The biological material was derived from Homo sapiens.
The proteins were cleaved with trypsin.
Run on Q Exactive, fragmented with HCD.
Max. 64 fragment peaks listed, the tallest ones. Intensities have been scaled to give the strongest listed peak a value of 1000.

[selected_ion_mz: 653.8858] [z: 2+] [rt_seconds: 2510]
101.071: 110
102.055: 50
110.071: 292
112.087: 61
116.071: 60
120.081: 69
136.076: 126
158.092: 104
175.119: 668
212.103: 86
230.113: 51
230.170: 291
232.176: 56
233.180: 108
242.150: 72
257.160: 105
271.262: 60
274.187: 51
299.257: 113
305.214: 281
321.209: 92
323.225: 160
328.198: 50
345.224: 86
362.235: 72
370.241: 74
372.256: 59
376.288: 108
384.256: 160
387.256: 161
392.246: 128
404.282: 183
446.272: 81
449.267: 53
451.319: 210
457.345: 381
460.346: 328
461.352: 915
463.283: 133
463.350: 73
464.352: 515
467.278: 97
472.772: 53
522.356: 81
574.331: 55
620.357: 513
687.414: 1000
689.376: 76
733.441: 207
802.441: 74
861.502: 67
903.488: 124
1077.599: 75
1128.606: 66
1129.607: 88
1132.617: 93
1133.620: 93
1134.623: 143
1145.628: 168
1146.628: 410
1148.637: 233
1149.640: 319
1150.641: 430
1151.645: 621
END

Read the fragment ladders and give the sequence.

From precursor m/z 653.8858 and charge 2+, the neutral mass comes to 1305.757 Da.

y series, read from the C-terminus, beginning at water plus a proton (19.018):
y1 175.119: +156.101 = R
y2 274.187: +99.068 = V
y3 345.224: +71.037 = A
y4 446.272: +101.048 = T
y5 574.331: +128.059 = Q
y6 687.414: +113.083 = L/I
y7 802.441: +115.027 = D
y8 903.488: +101.047 = T
Mass difference, last y ion to MH+: 403.28 = V with the terminal +304.21

The b series goes from the N-terminus, and its starting value is a proton (1.007):
b1 404.282: +403.275 = V with the terminal +304.21
b3 620.357: +216.075 = a gap that may be D + T, or E + S (this step gives no order)
b4 733.441: +113.084 = L/I
b5 861.502: +128.061 = Q

The match is (+304.21)-VTDIQTAVR (calculated mass 1305.758 Da). Telling L from I takes more than these masses.

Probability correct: 0.99
Marked peaks: 175.12: y1 | 274.19: y2 | 345.22: y3 | 446.27: y4 | 574.33: y5 | 687.41: y6 | 802.44: y7 | 903.49: y8 | 404.28: b1 | 620.36: b3 | 733.44: b4 | 861.50: b5 | 158.09: y1-17 | 257.16: y2-17 | 328.20: y3-17 | 376.29: a1 | 101.07: immonium Q | 112.09: immonium R-17 | 305.21: whole tag